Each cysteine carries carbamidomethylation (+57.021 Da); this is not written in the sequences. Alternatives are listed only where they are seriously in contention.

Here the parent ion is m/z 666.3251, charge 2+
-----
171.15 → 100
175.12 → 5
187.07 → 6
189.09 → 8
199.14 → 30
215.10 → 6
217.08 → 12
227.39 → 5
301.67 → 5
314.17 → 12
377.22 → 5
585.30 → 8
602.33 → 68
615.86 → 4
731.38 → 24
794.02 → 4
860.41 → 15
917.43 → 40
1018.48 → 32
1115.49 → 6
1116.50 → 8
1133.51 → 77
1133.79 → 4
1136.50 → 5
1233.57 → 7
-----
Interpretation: VVDTGEEPQTTR
Probability: 99%
Modifications: none
Elemental formula: C54H90N16O23
Precursor error: -0.6 ppm
Intensity explained: 93%
Bond coverage: 8 of 11
Protein: Endonuclease 8 (nei, P50465)
Location: 77-88
Ions assigned:
-----
171.15 → 100 <a2>
175.12 → 5 <y1>
187.07 → 6 <internal GE>
189.09 → 8 <internal DT-28>
199.14 → 30 <b2>
215.10 → 6 <internal VD>
217.08 → 12 <internal DT>
227.39 → 5 <none>
301.67 → 5 <none>
314.17 → 12 <b3>
377.22 → 5 <y3>
585.30 → 8 <y5-17>
602.33 → 68 <y5>
615.86 → 4 <none>
731.38 → 24 <y6>
794.02 → 4 <none>
860.41 → 15 <y7>
917.43 → 40 <y8>
1018.48 → 32 <y9>
1115.49 → 6 <y10-18>
1116.50 → 8 <y10-17>
1133.51 → 77 <y10>
1133.79 → 4 <none>
1136.50 → 5 <none>
1233.57 → 7 <none>
-----

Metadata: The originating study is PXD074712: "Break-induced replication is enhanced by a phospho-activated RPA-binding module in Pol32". Species listed for the study: Escherichia coli and Saccharomyces cerevisiae. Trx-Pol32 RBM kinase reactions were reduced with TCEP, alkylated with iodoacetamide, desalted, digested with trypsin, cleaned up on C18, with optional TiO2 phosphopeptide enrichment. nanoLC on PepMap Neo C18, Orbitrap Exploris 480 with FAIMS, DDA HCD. Sample conditions: material: recombinant Trx-Pol32 RBM (aa 248-264) fusion protein expressed in E. coli; treatment: in vitro kinase reaction with TAP-tagged Cdc5. Digestion protease: trypsin. Measured on Orbitrap Exploris 480 (HCD).